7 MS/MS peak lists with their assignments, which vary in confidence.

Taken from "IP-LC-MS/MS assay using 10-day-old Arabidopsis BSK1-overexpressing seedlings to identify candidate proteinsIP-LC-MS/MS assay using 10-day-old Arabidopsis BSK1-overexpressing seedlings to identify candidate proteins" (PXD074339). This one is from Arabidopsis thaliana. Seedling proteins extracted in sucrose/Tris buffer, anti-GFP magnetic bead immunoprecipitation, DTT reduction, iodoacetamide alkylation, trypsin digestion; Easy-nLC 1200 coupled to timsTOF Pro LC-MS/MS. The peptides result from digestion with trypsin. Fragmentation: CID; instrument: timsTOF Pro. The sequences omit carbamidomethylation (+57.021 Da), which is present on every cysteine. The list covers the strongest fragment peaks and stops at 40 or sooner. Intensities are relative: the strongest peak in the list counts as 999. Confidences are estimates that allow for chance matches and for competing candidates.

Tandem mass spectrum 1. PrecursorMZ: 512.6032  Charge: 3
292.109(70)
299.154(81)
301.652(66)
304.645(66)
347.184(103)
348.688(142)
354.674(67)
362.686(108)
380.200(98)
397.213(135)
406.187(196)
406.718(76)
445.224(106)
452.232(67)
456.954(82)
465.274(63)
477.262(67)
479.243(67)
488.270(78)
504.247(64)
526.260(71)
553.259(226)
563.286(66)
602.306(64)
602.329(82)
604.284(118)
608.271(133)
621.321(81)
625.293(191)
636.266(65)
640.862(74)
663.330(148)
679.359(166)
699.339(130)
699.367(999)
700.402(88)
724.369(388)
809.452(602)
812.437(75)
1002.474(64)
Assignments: 488.270 y4, 602.306 y5, 301.652 y5 2+, 699.367 y6, 812.437 y7, 406.718 y7 2+, 397.213 b3, 625.293 b5, 724.369 b6, 362.686 b6 2+, 608.271 b5-NH3, 406.187 int. PNGH, 553.259 int. PNGHF
Leading candidate: MKHNNVIPNGHFK, more likely than not

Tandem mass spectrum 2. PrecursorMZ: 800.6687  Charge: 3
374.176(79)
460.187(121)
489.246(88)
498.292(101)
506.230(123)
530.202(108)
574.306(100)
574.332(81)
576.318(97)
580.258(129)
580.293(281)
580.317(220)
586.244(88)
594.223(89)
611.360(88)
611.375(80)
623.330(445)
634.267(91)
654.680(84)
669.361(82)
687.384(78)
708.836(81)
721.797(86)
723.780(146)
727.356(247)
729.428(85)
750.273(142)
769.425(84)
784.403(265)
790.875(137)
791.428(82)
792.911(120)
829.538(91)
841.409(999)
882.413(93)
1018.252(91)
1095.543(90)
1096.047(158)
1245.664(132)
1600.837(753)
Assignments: none
Leading candidate: not identified

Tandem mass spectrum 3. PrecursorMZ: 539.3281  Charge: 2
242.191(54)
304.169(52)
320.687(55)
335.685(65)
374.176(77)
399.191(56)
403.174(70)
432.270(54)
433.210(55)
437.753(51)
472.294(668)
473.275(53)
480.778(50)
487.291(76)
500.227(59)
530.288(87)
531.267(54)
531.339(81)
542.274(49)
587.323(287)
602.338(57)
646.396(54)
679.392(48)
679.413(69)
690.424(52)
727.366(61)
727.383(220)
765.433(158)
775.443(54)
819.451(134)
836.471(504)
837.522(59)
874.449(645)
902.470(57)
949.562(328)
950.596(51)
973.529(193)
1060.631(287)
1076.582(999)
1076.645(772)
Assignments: 531.339 y4, 765.433 y6, 836.471 y7, 949.562 y8, 242.191 b2, 646.396 b6, 775.443 b7, 819.451 y7-NH3
Leading candidate: KLASFVEKR, highly likely
Matched intensity: 20%
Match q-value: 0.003

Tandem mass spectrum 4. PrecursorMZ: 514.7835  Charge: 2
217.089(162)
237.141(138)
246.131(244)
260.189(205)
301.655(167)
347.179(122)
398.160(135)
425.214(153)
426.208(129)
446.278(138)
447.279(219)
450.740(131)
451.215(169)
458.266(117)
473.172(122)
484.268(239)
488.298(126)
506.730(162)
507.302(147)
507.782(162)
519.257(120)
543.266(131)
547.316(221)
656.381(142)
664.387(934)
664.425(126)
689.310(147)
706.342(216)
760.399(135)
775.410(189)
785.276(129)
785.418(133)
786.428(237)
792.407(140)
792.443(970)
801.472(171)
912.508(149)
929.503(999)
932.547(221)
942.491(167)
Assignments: 446.278 y4, 664.387 y6, 792.443 y7, 929.503 y8, 775.410 y7-NH3, 347.179 b3-H2O
Leading candidate: VHQFAATVR, about even

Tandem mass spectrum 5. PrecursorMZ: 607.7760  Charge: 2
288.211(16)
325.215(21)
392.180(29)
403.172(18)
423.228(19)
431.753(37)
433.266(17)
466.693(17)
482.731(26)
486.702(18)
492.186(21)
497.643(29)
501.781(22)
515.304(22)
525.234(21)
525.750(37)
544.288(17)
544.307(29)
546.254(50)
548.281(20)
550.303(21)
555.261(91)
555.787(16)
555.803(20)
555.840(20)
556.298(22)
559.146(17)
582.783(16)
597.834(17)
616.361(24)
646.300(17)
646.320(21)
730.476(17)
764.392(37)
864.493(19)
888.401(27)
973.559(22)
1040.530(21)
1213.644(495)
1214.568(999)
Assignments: none
Leading candidate: no reliable match

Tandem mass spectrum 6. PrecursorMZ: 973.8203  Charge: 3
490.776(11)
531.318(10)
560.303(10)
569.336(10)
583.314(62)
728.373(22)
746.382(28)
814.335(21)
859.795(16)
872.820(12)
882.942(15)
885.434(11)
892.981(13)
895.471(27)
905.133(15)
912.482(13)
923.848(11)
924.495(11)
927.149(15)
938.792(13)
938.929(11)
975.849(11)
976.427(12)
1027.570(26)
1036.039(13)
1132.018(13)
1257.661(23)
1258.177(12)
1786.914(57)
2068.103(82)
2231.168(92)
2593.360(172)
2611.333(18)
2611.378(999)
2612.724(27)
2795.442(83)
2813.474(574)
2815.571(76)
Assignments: none
Leading candidate: no confident match

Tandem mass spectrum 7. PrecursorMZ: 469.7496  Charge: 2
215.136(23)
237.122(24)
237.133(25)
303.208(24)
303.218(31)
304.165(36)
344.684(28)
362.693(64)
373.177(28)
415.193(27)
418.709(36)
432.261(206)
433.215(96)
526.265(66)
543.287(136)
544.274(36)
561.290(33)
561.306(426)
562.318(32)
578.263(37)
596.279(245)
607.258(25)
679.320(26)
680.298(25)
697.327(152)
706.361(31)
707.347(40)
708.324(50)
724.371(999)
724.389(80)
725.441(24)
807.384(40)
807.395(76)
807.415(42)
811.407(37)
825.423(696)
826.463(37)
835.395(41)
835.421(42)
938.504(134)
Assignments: 303.218 y2, 432.261 y3, 561.306 y4, 724.371 y5, 362.693 y5 2+, 825.423 y6, 544.274 y4-NH3, 706.361 y5-H2O, 707.347 y5-NH3, 807.415 y6-H2O, 938.504 parent, 578.263 int. YEER
Leading candidate: LTYEERK, almost certain
Matched intensity: 64%
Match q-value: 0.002